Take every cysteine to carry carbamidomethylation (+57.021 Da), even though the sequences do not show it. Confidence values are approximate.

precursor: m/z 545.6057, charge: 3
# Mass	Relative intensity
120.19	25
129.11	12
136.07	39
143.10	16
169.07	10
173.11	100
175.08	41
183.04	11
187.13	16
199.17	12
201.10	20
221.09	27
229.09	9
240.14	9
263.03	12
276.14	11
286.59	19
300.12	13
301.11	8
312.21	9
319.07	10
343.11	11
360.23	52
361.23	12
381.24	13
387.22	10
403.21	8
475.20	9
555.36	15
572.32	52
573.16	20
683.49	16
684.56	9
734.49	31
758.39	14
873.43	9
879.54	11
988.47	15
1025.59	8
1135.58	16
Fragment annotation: F immonium 120.19 | a2 173.11 | y1 175.08 | b2-H2O 183.04 | b2 201.10 | b3-H2O 312.21 | y3 360.23 | y3 iso1 361.23 | b4 387.22 | y4 475.20 | y5-NH3 555.36 | y5 572.32 | y5 iso1 573.16 | y7 758.39 | y8 873.43 | y9 988.47 | y10 1135.58
Peptide call: SLEGIFDDSVPDGKR 0.99
Modifications: none | Chemical formula: C70H111N19O26 | Theoretical neutral mass: 1633.7948 Da | Mass error: +0.3 ppm | Explained intensity: 57% | Cleavages seen: 10 of 14 | From protein: TIAM Rac1 associated GEF 1 (Tiam1, A0ABK0LCY7) | Position in protein: 744-758 | Observed mass: 1633.795 Da | Order taken from the database: S1-L2, E3-G4, S9-V10, G13-K14

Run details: The specimen is from Rattus norvegicus. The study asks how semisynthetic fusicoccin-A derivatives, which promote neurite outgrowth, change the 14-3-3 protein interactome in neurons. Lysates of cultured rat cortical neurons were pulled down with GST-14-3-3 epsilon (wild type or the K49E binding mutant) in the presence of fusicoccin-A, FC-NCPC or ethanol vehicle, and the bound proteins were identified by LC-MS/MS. Conditions of this sample: material: cortical neuron lysate; time: 7 days in vitro; extract: GST-14-3-3 epsilon pull-down. Enzyme: trypsin. Instrument used: Orbitrap Fusion. Fragment m/z values are accurate only to about 0.5.